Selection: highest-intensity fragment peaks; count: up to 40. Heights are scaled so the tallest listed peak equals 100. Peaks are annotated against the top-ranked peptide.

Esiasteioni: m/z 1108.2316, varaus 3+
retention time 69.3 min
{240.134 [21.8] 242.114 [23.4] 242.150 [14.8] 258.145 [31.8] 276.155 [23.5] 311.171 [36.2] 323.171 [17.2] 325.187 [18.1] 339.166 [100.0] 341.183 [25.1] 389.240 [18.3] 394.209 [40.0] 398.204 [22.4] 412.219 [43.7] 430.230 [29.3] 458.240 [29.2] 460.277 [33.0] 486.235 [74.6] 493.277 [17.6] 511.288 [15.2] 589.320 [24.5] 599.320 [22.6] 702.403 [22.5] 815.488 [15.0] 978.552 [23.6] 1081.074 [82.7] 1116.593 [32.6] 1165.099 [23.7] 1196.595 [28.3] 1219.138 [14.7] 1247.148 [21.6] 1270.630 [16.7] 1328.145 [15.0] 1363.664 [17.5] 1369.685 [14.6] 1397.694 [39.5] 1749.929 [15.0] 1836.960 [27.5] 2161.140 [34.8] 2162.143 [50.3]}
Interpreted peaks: 276.155: y2 | 389.240: y3 | 460.277: y4 | 589.320: y5 | 702.403: y6 | 815.488: y7 | 978.552: y8 | 1749.929: y15 | 1836.960: y16 | 2161.140: y19 | 1081.074: y19++ | 1116.593: y20++ | 1247.148: y23++ | 1397.694: y26++ | 258.145: b3 | 430.230: b5 | 240.134: b3-H2O | 341.183: b4-H2O | 412.219: b5-H2O | 511.288: b6-H2O | 325.187: int(PNL) | 2162.143: y19 iso1
Proposed sequence: GLSTAVGDEGGFAPNLSSNEEAIKYIIEAIEK
Confidence: high
Modifications: none
Calculated monoisotopic mass: 3321.6616 Da
Precursor mass error: +3.4 ppm
Backbone bonds with an ion: 15 of 31
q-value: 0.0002
Source protein: Enolase (eno, F4LQU7)
Protein positions: 197-228
Taxon: Tepidanaerobacter acetatoxydans
Measured neutral mass: 3321.673 Da
Stretches of unproven order: G1-S3, T4-A5, G7-E9, G10-F12, P14-L16, S18-K24, E31-K32

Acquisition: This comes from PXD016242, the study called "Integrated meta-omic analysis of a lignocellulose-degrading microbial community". Recorded for this sample: organism: SEM1b microbial consortium (Ruminiclostridium thermocellum, Coprothermobacter proteolyticus, Methanothermobacter thermautotrophicus and others); material: cells from culture; medium: spruce cellulose medium; time: 23 h. The peptides come from proteins digested with trypsin. Spectra from Q Exactive, fragmentation method HCD.